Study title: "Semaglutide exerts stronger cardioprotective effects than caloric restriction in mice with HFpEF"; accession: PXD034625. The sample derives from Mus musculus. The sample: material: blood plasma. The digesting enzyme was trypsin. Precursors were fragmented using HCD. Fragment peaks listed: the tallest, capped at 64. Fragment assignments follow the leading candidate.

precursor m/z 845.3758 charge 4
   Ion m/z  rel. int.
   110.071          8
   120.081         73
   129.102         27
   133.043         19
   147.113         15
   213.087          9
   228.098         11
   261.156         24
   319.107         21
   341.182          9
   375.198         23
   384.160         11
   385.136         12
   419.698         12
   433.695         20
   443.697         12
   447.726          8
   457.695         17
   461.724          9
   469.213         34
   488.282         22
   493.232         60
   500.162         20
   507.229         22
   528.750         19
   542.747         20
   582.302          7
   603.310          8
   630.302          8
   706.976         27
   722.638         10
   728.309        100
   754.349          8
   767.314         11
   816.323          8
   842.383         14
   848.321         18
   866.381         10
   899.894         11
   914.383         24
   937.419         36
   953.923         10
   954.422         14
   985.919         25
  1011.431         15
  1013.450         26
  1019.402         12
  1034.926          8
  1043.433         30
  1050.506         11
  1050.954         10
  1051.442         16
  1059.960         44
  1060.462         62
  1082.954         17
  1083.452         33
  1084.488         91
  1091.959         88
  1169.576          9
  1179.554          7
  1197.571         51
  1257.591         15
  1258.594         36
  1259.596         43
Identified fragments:
* 147.11 = y_1 +K
* 261.16 = y_2 +N
* 375.20 = y_3 +N
* 488.28 = y_4 +I
* 603.31 = y_5 +D
* 842.38 = y_14++
* 899.89 = y_15++ +D
* 985.92 = y_17++ +GD
* 582.30 = b_5
* 754.35 = b_7 +GD
* 914.38 = b_8 +C[Carbamidomethyl]
* 457.70 = b_8++
* 1013.45 = b_9 +V
* 507.23 = b_9++
* 1084.49 = b_10 +A
* 542.75 = b_10++
* 1197.57 = b_11 +L
* 129.10 = y_1-H2O
* 953.92 = y_17-CH4SO++
* 1082.95 = y_19-NH3++
* 1179.55 = b_11-H2O
* 1169.58 = a_11
* 110.07 = H immonium
* 120.08 = F immonium
* 133.04 = C(cam) immonium
* 954.42 = y_17-CH4SO++ isotope
* 1083.45 = y_19-NH3++ isotope
Putative peptide: FPSLHGDC[Carbamidomethyl]VALPNGDDGEC[Carbamidomethyl]RGNLFM[Oxidation]DINNK (probable)
Calculated monoisotopic mass: 3377.4863 Da | Intensity explained: 41% | Bond coverage: 14 of 29 | From protein: Kininogen-1 (Kng1, O08677) | Position in protein: 210-239 | Protein's organism: Mus musculus | Observed mass: 3377.474 Da